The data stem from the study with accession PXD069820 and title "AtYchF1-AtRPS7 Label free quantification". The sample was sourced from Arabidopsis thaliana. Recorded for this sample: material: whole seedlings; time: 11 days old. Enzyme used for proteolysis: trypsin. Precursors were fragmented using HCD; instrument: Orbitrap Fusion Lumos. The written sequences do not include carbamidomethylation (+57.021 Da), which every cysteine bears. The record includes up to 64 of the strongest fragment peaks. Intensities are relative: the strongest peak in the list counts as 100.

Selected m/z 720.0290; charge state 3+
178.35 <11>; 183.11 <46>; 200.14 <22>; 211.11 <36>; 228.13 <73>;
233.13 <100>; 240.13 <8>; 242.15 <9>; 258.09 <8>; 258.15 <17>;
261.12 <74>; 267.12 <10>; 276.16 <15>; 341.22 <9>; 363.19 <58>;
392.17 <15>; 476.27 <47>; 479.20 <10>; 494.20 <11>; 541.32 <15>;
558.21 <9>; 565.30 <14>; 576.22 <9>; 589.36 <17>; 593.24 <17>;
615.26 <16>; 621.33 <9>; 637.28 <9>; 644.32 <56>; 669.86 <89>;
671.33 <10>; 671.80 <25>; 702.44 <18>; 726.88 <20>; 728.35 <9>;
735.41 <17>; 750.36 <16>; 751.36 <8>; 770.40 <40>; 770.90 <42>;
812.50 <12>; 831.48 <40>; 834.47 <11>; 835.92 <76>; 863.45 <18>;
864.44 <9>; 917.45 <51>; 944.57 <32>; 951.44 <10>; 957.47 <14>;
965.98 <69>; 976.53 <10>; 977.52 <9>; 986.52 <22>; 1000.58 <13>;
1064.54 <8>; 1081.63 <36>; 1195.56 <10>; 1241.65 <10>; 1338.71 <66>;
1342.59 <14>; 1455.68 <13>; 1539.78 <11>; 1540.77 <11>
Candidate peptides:
1) INPYMSNPCHIELILSEK: confident
Elemental formula: C95H152N24O29S2; Error: +2.5 ppm; Intensity explained: 77%; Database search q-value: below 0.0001; Precursor neutral mass: 2157.065 Da
Fragment assignments: 200.14: a2, 211.11: b2-NH3, 228.13: b2, 233.13: int PY-CO, 258.09: int PC, 258.15: y2-H2O, 261.12: int PY, 276.16: y2, 363.19: y3, 392.17: int PYM, 476.27: y4, 479.20: int PYMS, 541.32: y9++, 589.36: y5, 593.24: int PYMSN, 621.33: y10++, 637.28: int PCHIE, 644.32: y16+++, 669.86: y11++, 702.44: y6, 726.88: y12++, 750.36: int PCHIEL, 770.40: y13++, 770.90: y13++ isotope, 831.48: y7, 835.92: y14++, 917.45: y15++, 944.57: y8, 957.47: y16-NH3++, 965.98: y16++, 1081.63: y9, 1241.65: y10, 1338.71: y11, 1539.78: y13, 1540.77: y13 isotope